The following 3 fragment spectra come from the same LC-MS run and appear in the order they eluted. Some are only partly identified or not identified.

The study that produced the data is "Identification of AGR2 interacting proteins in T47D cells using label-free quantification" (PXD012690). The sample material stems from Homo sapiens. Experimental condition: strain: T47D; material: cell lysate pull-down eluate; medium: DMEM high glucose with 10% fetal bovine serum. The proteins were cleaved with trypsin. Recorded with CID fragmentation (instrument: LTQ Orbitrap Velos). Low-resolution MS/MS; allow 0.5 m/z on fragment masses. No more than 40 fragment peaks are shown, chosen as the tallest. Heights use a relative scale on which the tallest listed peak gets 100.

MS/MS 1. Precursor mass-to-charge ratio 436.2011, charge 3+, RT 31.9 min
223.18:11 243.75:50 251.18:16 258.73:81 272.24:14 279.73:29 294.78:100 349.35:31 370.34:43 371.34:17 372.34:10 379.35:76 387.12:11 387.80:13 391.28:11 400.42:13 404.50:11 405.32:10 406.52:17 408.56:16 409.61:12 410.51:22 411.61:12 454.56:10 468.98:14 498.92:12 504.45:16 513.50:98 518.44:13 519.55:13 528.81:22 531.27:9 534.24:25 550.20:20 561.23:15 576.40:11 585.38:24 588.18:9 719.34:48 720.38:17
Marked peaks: 272.24 -> y2, 534.24 -> y4, 719.34 -> y6, 528.81 -> y9^2, 585.38 -> y10^2, 251.18 -> b2, 588.18 -> b5, 294.78 -> b5^2, 387.12 -> b7^2, 468.98 -> b8^2, 518.44 -> b9^2, 223.18 -> a2, 720.38 -> y6 13C
Likeliest peptide: HLSPDGQYVPR with a calcium ion in place of two protons (+37.947 Da); the site is not settled (confidence 90%)
Precursor neutral mass: 1305.581 Da

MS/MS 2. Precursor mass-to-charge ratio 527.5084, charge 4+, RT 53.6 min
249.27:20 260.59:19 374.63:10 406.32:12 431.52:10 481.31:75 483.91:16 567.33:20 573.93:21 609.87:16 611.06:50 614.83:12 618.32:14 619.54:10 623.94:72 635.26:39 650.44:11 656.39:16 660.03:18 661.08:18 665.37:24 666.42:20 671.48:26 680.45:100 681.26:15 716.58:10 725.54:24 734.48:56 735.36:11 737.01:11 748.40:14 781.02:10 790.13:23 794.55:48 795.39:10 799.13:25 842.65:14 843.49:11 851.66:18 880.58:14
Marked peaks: 406.32 -> y3, 635.26 -> y5, 748.40 -> y6, 431.52 -> y7^2, 573.93 -> y10^2, 650.44 -> y11^2, 734.48 -> y13^2, 799.13 -> y14^2, 880.58 -> y15^2, 611.06 -> y16^3, 481.31 -> b8^2, 567.33 -> b10^2, 623.94 -> b11^2, 680.45 -> b12^2, 737.01 -> b13^2, 794.55 -> b14^2, 851.66 -> b15^2, 618.32 -> y5-17, 614.83 -> b11-18^2, 671.48 -> b12-18^2
Likeliest peptide: LYAYEPADTALLLDNMKK + a calcium ion in place of two protons (+37.947 Da) (site open) (confidence 90%)
Precursor neutral mass: 2106.004 Da

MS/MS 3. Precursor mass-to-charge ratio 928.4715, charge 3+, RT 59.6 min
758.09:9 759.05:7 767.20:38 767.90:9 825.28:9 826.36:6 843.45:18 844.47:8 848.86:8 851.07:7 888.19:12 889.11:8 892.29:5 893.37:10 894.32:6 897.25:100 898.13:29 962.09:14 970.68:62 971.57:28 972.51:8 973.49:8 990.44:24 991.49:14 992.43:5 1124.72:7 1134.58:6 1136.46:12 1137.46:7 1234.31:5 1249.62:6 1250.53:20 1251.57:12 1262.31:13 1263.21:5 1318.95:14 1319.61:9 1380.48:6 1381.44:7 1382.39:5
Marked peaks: 893.37 -> y7, 1136.46 -> y9, 1249.62 -> y10, 848.86 -> y14^2, 897.25 -> y15^2, 970.68 -> y16^2, 843.45 -> b8, 990.44 -> b9, 1250.53 -> b11, 1124.72 -> b20^2, 1262.31 -> b22^2, 1318.95 -> b23^2, 825.28 -> b8-18, 973.49 -> b9-17, 767.20 -> b14^2 or y13^2, 844.47 -> b8 13C, 894.32 -> y7 13C, 991.49 -> b9 13C, 1137.46 -> y9 13C, 1251.57 -> b11 13C
Likeliest peptide: GQLTTDQVFPYPSVLNEEQTQFLK with an M+1 precursor (confidence 70%) or GQLTTDQVFPYPSVLN[+0.9840]EEQTQFLK (confidence 5%)
Precursor neutral mass: 2782.393 Da (M+1 peak)